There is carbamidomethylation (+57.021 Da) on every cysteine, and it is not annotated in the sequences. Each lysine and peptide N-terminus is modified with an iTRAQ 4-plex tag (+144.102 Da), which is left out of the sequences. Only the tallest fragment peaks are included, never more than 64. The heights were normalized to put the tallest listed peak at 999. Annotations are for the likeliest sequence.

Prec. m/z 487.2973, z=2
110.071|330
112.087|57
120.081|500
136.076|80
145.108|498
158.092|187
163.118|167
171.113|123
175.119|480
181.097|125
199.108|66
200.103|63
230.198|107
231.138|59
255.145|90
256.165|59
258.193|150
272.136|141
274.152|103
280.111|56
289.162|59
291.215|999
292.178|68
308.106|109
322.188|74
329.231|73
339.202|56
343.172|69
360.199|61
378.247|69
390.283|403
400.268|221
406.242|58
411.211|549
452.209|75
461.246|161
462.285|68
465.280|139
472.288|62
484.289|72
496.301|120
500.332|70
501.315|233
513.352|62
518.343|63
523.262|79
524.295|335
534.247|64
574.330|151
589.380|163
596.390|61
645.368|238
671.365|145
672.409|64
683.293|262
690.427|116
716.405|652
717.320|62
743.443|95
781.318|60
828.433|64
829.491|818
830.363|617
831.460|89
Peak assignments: 175.12 (y1), 289.16 (y3), 360.20 (y4), 461.25 (y5), 574.33 (y6), 645.37 (y7), 716.41 (y8), 258.19 (b1), 329.23 (b2), 400.27 (b3), 513.35 (b4), 158.09 (y1-NH3), 272.14 (y3-NH3), 343.17 (y4-NH3), 596.39 (b5-H2O), 230.20 (a1), 256.17 (internal AAL), 112.09 (immonium R-NH3), 145.11 (cleaved tag)
Possible identities:
1. LAALTAGGR: confident
Matched intensity: 30%; Bond coverage: 7 of 8; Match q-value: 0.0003; Protein: Carnitine O-palmitoyltransferase 1, muscle isoform (Cpt1b, Q924X2); Neutral mass: 972.580 Da; Stretches of unproven order: none

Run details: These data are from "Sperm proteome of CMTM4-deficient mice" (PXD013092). Source organism: Mus musculus. Conditions of this sample: material: sperm; itraq mix: Cmtm4 knockout and wild type. Protease used: trypsin. Data acquired on Q Exactive.